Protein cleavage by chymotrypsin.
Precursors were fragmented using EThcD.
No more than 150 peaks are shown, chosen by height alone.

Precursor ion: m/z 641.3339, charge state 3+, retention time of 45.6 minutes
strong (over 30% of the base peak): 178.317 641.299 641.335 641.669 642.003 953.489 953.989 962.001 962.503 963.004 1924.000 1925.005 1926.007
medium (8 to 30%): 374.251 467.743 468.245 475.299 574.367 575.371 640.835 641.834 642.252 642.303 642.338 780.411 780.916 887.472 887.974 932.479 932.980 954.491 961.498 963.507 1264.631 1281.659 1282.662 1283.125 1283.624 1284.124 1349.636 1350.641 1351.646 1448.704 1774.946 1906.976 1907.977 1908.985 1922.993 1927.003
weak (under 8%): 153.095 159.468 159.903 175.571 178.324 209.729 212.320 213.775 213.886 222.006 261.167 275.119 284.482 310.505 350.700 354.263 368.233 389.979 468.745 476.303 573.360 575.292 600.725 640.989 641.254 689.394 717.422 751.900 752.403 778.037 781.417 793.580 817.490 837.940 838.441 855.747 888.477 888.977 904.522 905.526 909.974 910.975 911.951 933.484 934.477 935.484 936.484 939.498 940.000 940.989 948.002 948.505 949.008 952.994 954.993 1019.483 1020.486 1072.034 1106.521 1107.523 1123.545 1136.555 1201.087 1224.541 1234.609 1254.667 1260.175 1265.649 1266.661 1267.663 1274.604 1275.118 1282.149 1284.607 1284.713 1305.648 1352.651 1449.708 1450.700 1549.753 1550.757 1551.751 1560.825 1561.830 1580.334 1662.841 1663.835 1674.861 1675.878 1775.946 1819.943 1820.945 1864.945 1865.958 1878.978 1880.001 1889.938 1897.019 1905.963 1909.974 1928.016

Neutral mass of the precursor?
The calculation (m/z − 1.00728) × 3 returns 1920.980 Da.

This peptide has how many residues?
Peptide length = 16 residues.

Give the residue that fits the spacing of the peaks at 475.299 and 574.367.
For a gap of 99.068, the match is valine (V), with residue mass 99.068.

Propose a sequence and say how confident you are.
SRLTVDKSRWQEGNVF (confidence 99%)

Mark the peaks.
261.167 [c2] | 374.251 [c3] | 475.299 [c4] | 476.303 [c4 M+1] | 573.360 [c5-H] | 574.367 [c5] | 575.371 [c5 M+1] | 641.335 [precursor+++] | 641.669 [precursor+++ M+1] | 642.003 [precursor+++ M+2] | 642.338 [precursor+++ M+3] | 689.394 [c6] | 780.916 [c13++] | 781.417 [c13++ M+1] | 817.490 [c7] | 837.940 [c14++] | 838.441 [c14++ M+1] | 887.472 [c15++] | 887.974 [c15++ M+1] | 888.477 [c15++ M+2] | 888.977 [c15++ M+3] | 904.522 [c8] | 905.526 [c8 M+1] | 909.974 [z15++] | 961.498 [precursor++] | 1019.483 [z8] | 1020.486 [z8+H] | 1106.521 [z9] | 1107.523 [z9+H] | 1234.609 [z10] | 1349.636 [z11] | 1350.641 [z11+H] | 1351.646 [z11+H M+1] | 1352.651 [z11+H M+2] | 1448.704 [z12] | 1449.708 [z12+H] | 1450.700 [z12+H M+1] | 1549.753 [z13] | 1550.757 [z13+H] | 1551.751 [z13+H M+1] | 1560.825 [c13] | 1561.830 [c13 M+1] | 1662.841 [z14] | 1663.835 [z14+H] | 1674.861 [c14] | 1675.878 [c14 M+1] | 1819.943 [z15+H] | 1820.945 [z15+H M+1]